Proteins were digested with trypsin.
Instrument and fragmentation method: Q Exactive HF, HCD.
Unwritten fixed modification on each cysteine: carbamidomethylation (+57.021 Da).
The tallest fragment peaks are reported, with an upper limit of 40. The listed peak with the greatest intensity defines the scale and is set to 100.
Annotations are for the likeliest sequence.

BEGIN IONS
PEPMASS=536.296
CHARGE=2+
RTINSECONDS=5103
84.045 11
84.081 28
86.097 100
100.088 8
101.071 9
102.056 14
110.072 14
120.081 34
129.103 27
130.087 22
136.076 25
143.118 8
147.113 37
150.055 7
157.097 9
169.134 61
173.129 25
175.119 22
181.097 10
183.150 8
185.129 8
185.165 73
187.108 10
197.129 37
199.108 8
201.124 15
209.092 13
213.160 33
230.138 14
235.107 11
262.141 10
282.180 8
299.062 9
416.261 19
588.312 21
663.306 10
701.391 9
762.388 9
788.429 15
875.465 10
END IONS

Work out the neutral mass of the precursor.
1070.577 Da, the result of (m/z minus 1.00728) times 2.

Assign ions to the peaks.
{"84.081": "Imm-K-NH3", "86.097": "Imm-L/I", "129.103": "y1-H2O+", "130.087": "y1-NH3+", "147.113": "y1+", "169.134": "a2+", "197.129": "b2+", "262.141": "y2+", "663.306": "y6+", "762.388": "y7+", "875.465": "y8+"}

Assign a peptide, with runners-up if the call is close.
1. PVIVSAGWDK (prob. 99%)

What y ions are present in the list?
y1, y2, y6, y7 and y8.

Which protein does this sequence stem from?
Small ribosomal subunit protein RACK1 (rack-1, Q21215, Caenorhabditis elegans), residues 169 to 178.

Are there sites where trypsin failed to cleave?
No missed cleavages.

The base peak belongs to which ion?
At m/z 86.097 the ion is Imm-L/I, which denotes the immonium ion of leucine or isoleucine.